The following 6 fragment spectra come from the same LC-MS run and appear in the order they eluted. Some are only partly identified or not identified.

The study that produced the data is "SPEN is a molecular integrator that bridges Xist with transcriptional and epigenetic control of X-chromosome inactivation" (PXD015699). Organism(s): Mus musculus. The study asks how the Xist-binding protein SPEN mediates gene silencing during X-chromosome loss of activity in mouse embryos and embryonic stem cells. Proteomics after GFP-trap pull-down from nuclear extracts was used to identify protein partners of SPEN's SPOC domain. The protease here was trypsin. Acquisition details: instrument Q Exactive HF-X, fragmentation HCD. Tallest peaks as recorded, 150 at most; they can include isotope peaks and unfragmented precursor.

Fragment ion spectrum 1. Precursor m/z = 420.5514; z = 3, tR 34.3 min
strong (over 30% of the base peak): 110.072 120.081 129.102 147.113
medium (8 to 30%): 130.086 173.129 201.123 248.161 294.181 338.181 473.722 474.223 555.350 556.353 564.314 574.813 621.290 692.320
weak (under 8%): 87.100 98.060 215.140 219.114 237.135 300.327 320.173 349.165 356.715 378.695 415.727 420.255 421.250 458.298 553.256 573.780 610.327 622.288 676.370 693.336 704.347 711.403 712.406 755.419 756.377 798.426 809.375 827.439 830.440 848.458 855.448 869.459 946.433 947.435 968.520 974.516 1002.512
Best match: ITVHSS(+79.97)PPLTK
Confidence: 90%
Other candidates: ITVHS(+79.97)SPPLTK [10%]
Modifications: phosphorylation on S6 | Organism: Mus musculus | Precursor neutral mass: 1258.632 Da
Fragment annotation for the first candidate: 110.072 is imm(H), 129.102 is y1-H2O, 130.086 is y1-NH3, 147.113 is y1, 215.140 is b2, 248.161 is y2, 320.173 is internal TVH-H2O, 338.181 is internal TVH, 458.298 is y4, 473.722 is y8²⁺, 474.223 is y8²⁺ isotope, 555.350 is y5, 556.353 is y5 isotope, 573.780 is y10²⁺, 711.403 is y7-H3PO4, 712.406 is y7-H3PO4 isotope, 809.375 is y7, 848.458 is y8-H3PO4, 946.433 is y8, 947.435 is y8 isotope

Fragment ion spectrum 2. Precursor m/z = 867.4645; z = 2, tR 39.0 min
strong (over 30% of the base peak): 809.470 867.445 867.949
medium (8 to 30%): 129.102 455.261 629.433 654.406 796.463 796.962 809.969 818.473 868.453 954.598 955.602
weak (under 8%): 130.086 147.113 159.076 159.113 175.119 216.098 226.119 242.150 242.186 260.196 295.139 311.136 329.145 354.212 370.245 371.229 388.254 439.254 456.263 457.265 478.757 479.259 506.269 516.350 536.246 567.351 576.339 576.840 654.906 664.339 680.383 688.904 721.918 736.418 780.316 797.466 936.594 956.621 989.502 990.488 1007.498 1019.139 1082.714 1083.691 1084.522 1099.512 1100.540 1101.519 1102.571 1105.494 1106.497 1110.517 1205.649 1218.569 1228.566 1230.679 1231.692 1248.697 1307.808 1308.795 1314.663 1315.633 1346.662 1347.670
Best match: ASTS(+79.97)PQKPLDLKQLK
Confidence: 95%
Other candidates: n/a
Modifications: phosphorylation on S4 | Organism: Mus musculus | Precursor neutral mass: 1732.914 Da
Fragment annotation: 129.102 is y1-H2O, 130.086 is y1-NH3, 147.113 is y1, 159.076 is b2, 226.119 is internal PQ, 242.150 is internal QL, 242.186 is y2-H2O, 260.196 is y2, 329.145 is b4-H3PO4, 354.212 is internal PQK, 370.245 is y3-H2O, 371.229 is y3-NH3, 388.254 is y3, 439.254 is internal PLDL, 516.350 is y4, 567.351 is internal PLDLK, 629.433 is y5, 654.406 is y11²⁺, 654.906 is y11²⁺ isotope, 818.473 is precursor-H3PO4²⁺, 936.594 is y8-H2O, 954.598 is y8, 955.602 is y8 isotope, 1105.494 is b10, 1106.497 is b10 isotope, 1218.569 is b11, 1248.697 is b12-H3PO4, 1307.808 is y11, 1346.662 is b12, 1347.670 is b12 isotope

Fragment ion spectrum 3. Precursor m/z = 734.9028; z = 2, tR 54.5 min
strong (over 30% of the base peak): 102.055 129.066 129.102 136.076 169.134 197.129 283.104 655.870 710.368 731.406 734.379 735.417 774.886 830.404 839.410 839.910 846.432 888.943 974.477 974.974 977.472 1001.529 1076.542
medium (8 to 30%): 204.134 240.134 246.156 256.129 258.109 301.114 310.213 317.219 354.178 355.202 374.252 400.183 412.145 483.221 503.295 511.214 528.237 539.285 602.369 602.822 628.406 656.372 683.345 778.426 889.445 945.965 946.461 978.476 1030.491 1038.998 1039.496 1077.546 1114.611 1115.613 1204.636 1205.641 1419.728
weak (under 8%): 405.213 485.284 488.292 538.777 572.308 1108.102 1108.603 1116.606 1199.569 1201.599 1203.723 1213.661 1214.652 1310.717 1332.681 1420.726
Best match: SAPVINN(+0.98)GSPTILGK
Confidence: 65%
Other candidates: SAPVIN(+0.98)NGSPTILGK [15%]; something else [20%]
Precursor neutral mass: 1467.791 Da
Fragment annotation for the first candidate: 129.102 is y1-H2O, 204.134 is y2, 256.129 is b3, 317.219 is y3, 355.202 is b4, 628.406 is y6, 655.870 is y13²⁺, 656.372 is y13²⁺ isotope, 1001.529 is y10, 1114.611 is y11, 1115.613 is y11 isotope, 1116.606 is y11 2nd isotope, 1310.717 is y13

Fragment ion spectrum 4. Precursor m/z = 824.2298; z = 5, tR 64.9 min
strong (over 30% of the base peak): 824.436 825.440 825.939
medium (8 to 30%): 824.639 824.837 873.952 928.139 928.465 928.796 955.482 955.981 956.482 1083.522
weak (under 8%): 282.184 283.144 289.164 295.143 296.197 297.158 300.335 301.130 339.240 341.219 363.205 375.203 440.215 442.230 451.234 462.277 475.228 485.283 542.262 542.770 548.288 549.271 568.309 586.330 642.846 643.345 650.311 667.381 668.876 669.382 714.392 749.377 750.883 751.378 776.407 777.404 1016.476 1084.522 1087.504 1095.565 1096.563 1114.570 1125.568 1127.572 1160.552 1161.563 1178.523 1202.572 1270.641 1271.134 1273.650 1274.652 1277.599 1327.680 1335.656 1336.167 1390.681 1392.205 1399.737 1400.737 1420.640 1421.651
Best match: unassigned
Precursor neutral mass: 4116.113 Da

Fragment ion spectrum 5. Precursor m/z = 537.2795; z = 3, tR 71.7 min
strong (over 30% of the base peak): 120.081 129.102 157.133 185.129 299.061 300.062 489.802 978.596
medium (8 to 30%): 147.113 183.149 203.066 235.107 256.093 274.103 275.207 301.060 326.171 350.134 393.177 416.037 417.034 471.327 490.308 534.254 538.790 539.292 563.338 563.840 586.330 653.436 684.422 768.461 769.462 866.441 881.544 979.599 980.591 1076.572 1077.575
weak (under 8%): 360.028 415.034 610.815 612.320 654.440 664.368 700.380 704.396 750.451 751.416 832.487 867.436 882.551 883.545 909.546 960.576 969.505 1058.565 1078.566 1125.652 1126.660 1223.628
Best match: LASDFPLDLS(+79.97)PVKK
Confidence: 95%
Other candidates: n/a
Modifications: phosphorylation on S10 | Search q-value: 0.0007 | Organism: Mus musculus | Precursor neutral mass: 1608.817 Da
Fragment annotation: 120.081 is imm(F), 129.102 is y1-H2O, 147.113 is y1, 157.133 is a2, 185.129 is b2, 203.066 is internal SD, 256.093 is internal ASD-H2O, 274.103 is internal ASD, 275.207 is y2, 326.171 is internal PLD, 350.134 is internal SDF, 471.327 is y4, 489.802 is y9-H3PO4²⁺, 490.308 is y9-H3PO4²⁺ isotope, 534.254 is b5, 563.338 is y10-H3PO4²⁺, 563.840 is y10-H3PO4²⁺ isotope, 612.320 is y10²⁺, 653.436 is y6-H3PO4, 654.440 is y6-H3PO4 isotope, 664.368 is y12-H3PO4²⁺, 751.416 is y6, 768.461 is y7-H3PO4, 769.462 is y7-H3PO4 isotope, 866.441 is y7, 881.544 is y8-H3PO4, 882.551 is y8-H3PO4 isotope, 978.596 is y9-H3PO4, 979.599 is y9-H3PO4 isotope, 1058.565 is y9-H2O, 1076.572 is y9, 1077.575 is y9 isotope, 1125.652 is y10-H3PO4, 1126.660 is y10-H3PO4 isotope, 1223.628 is y10

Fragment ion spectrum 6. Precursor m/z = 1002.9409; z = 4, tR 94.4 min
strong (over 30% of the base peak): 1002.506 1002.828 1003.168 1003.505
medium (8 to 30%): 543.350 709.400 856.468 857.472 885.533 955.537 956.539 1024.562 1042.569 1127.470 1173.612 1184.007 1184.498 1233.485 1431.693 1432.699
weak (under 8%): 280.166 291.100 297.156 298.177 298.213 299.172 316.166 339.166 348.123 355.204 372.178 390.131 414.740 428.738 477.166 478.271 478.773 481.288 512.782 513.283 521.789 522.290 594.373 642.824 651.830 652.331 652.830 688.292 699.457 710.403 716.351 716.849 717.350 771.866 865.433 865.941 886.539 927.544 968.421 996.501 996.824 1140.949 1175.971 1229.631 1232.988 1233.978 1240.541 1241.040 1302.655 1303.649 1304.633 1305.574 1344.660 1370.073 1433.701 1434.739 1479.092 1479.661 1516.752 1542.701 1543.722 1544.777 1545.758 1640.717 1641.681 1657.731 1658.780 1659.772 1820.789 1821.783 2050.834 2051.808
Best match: NRPLLDFVSMEELNAMDDYDS(+79.97)EDDNDWRPTVVK
Confidence: 95%
Other candidates: n/a
Modifications: phosphorylation on S21 | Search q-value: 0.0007 | Organism: Mus musculus | Precursor neutral mass: 4007.734 Da
Fragment annotation: 280.166 is internal PTV-H2O, 298.177 is internal PTV, 299.172 is internal LNA, 348.123 is internal SME, 355.204 is b6²⁺, 372.178 is internal EEL, 390.131 is internal MEE, 428.738 is b7²⁺, 477.166 is internal SMEE, 478.271 is b8²⁺, 478.773 is b8²⁺ isotope, 481.288 is b4, 512.782 is b9-H2O²⁺, 513.283 is b9-H2O²⁺ isotope, 521.789 is b9²⁺, 522.290 is b9²⁺ isotope, 543.350 is y5, 594.373 is b5, 642.824 is b11-H2O²⁺, 651.830 is b11²⁺, 652.331 is b11²⁺ isotope, 652.830 is b11²⁺ 2nd isotope, 699.457 is y6, 709.400 is b6, 710.403 is b6 isotope, 716.351 is b12²⁺, 716.849 is b12²⁺ isotope, 717.350 is b12²⁺ 2nd isotope, 771.866 is y13-H3PO4²⁺, 856.468 is b7, 857.472 is b7 isotope, 865.433 is b15²⁺, 865.941 is b15²⁺ isotope, 885.533 is y7, 886.539 is y7 isotope, 927.544 is a8, 955.537 is b8, 956.539 is b8 isotope, 968.421 is y16-H3PO4²⁺, 1024.562 is b9-H2O, 1042.569 is b9, 1173.612 is b10, 1175.971 is y19²⁺, 1184.007 is y20-H3PO4²⁺, 1229.631 is y10, 1232.988 is y20²⁺, 1233.485 is y20²⁺ isotope, 1233.978 is y20²⁺ 2nd isotope, 1240.541 is y21-H3PO4²⁺, 1241.040 is y21-H3PO4²⁺ isotope, 1302.655 is b11, 1303.649 is b11 isotope, 1344.660 is y11, 1431.693 is b12, 1432.699 is b12 isotope, 1433.701 is b12 2nd isotope, 1544.777 is b13, 1641.681 is y27-H2O²⁺